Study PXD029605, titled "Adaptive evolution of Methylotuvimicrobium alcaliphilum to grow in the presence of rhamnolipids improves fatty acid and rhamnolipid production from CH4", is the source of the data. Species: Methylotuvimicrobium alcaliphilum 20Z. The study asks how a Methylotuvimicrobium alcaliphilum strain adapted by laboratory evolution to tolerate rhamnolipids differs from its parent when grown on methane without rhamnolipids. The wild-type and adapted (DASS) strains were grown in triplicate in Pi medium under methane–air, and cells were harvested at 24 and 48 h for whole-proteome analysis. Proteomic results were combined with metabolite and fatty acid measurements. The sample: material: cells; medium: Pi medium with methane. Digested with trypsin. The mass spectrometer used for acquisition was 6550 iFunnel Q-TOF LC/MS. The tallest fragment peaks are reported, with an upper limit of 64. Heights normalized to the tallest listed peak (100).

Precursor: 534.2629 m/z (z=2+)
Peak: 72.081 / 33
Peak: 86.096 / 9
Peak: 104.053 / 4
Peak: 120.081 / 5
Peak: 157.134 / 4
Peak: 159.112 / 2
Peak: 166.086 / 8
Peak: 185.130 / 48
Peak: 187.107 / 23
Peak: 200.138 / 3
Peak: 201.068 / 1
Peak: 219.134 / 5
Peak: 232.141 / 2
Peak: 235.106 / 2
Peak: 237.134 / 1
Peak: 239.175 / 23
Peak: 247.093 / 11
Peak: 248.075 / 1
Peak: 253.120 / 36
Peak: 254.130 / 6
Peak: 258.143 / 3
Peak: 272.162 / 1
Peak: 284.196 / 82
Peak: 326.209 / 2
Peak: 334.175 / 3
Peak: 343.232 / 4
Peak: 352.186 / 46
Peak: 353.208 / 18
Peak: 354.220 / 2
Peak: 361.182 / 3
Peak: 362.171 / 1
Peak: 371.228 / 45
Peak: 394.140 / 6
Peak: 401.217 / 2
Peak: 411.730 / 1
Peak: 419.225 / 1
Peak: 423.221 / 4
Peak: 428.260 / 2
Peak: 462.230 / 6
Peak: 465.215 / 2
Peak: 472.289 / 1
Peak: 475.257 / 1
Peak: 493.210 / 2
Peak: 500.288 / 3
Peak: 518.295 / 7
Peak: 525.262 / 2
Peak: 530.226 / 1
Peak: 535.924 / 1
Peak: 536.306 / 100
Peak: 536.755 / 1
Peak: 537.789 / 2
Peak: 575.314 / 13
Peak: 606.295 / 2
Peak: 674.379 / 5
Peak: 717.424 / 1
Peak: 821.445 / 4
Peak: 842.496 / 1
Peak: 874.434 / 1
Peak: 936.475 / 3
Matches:
1. MDFVLTEGR (99%)
Modified residues: none | Molecular formula: C46H74N12O15S | Calculated monoisotopic mass: 1066.5117 Da | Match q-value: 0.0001 | Taxon: Methylotuvimicrobium alcaliphilum | Residues the ladder does not order: G8-R9
Fragment matches:
232.141 → y2
361.182 → y3
462.230 → y4
575.314 → y5
674.379 → y6
821.445 → y7
936.475 → y8
394.140 → b3
493.210 → b4
606.295 → b5
465.215 → a4
525.262 → parent-H2O++
72.081 → immonium V
86.096 → immonium L/I
104.053 → immonium M
120.081 → immonium F